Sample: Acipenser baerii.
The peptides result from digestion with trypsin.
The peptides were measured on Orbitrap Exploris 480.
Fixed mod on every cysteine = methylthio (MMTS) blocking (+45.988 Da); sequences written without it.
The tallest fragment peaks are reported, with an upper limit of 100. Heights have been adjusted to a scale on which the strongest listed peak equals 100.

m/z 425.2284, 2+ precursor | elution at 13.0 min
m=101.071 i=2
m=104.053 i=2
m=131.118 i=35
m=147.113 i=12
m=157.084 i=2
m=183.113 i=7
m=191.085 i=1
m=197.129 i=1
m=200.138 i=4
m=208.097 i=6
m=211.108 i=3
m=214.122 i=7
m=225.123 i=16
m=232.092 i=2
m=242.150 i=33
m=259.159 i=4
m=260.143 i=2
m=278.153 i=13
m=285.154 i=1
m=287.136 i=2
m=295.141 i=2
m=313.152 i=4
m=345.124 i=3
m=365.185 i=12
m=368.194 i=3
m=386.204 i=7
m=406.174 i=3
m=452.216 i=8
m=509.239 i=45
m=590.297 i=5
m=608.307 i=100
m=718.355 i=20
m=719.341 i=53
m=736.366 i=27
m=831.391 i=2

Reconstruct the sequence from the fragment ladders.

The precursor has m/z 425.2284 and charge 2+, which gives a neutral mass of 848.442 Da.

y series, reading in from the C-terminus, initial value water plus a proton (19.018):
y1 147.113: +128.095 = K
y2 278.153: +131.040 = M
y3 365.185: +87.032 = S
y4 452.216: +87.031 = S
y5 509.239: +57.023 = G
y6 608.307: +99.068 = V
y7 736.366: +128.059 = Q
Going from the last y ion to the whole peptide (MH+): 113.08 = L/I

The sequence assigned to this spectrum is IQVGSSMK, and its computed mass is 848.443 Da. Telling L from I takes more than these masses.

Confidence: 0.99
Fragment assignments: y1 (147.113), y2 (278.153), y3 (365.185), y4 (452.216), y5 (509.239), y6 (608.307), y7 (736.366), b2 (242.150), y2-18 (260.143), y6-18 (590.297), y7-18 (718.355), y7-17 (719.341), b2-17 (225.123), internal GSS (232.092), internal QVG (285.154), Q immonium (101.071), M immonium (104.053)